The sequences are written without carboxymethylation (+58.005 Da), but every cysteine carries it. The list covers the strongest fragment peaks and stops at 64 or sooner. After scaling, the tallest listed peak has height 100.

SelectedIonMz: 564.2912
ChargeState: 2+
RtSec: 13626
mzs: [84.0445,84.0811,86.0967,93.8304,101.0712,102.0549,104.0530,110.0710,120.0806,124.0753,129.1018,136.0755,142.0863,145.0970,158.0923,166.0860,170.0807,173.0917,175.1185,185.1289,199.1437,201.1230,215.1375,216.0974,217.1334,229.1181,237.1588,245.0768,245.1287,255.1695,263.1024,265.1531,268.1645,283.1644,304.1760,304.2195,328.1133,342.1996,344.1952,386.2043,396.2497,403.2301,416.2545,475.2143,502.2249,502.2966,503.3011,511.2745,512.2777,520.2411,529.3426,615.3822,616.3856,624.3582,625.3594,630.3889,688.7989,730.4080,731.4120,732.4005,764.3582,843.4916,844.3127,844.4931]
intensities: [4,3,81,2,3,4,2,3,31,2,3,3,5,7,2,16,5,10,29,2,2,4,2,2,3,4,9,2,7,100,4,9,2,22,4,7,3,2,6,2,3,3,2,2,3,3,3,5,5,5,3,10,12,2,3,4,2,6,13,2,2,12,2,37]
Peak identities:
166.0860,y1+
265.1531,y2+
173.0917,b2+
520.2411,b5+
764.3582,b7+
502.2249,b5-H2O+
145.0970,a2+
84.0445,imm(E-H2O)
102.0549,imm(E)
120.0806,imm(F)
Best hit: TAEFAPFVVF (75%)
Observed mass: 1126.568 Da

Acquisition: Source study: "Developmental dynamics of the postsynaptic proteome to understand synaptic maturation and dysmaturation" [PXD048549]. Organisms in this study: Callithrix jacchus and Mus musculus. Conditions of this sample: health: normal; time: adult; extract: postsynaptic density fraction. Proteolysis was carried out with trypsin. Peptides were fragmented with HCD and the spectra were recorded on Q Exactive HF-X.